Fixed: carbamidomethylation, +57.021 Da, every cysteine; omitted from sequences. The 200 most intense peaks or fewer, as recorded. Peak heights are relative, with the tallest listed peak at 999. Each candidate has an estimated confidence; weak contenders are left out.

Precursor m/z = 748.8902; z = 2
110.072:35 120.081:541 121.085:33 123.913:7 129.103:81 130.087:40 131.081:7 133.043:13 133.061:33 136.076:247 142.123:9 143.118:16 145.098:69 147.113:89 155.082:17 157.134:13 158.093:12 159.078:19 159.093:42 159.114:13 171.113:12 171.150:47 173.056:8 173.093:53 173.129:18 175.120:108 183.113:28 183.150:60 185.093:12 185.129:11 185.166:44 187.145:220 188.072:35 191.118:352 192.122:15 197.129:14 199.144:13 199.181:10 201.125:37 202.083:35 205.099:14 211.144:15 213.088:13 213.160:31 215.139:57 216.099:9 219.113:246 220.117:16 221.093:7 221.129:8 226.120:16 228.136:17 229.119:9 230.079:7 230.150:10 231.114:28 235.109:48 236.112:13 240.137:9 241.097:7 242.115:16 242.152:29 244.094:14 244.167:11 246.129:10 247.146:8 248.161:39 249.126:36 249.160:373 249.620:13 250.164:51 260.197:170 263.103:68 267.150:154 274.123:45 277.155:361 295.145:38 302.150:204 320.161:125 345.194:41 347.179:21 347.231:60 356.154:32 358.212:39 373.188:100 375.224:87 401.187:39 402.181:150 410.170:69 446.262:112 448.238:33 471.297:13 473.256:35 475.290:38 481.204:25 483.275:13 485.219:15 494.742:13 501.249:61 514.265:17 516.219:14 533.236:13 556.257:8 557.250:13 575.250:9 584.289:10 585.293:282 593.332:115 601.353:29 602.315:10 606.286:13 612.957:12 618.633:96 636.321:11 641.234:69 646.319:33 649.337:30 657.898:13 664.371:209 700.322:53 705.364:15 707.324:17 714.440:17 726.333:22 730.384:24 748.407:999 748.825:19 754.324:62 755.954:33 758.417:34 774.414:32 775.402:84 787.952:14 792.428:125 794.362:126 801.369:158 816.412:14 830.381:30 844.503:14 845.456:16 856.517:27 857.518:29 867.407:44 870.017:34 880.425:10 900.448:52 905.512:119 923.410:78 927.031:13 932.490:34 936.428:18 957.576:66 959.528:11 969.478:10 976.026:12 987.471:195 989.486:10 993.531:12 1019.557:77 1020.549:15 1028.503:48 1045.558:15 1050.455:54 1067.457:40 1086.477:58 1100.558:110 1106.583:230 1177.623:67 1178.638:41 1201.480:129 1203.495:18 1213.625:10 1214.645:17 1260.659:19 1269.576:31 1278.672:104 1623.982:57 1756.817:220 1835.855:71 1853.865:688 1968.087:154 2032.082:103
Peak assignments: 120.081 = imm. F | 121.085 = imm. F 13C | 129.103 = y1-H2O | 130.087 = y1-NH3 | 147.113 = y1 | 191.118 = a2 | 192.122 = a2 13C | 219.113 = b2 | 220.117 = b2 13C | 260.197 = y2 | 302.150 = b3-H2O | 320.161 = b3 | 373.188 = b4-H2O | 375.224 = y3 | 446.262 = y4 | 575.250 = b6-NH3 | 593.332 = y5 | 664.371 = y6 | 705.364 = b7 | 774.414 = y7-H2O | 775.402 = y7-NH3 | 792.428 = y7 | 905.512 = y8 | 1019.557 = y9 | 1106.583 = y10 | 1177.623 = y11 | 1260.659 = y12-H2O | 1278.672 = y12
Candidate: AFTASNLQAFADLK [99%]
Modifications: none
Molecular formula: C68H105N17O21
Calculated monoisotopic mass: 1495.7671 Da
Mass error: -0.8 ppm
Intensity explained: 29%
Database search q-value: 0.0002

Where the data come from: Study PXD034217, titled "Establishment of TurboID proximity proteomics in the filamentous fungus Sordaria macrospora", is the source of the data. Source organism: Sordaria macrospora. The protease here was trypsin. Mass spectrometer: Q Exactive HF. The software merged each recognised isotope cluster into one peak at charge 1.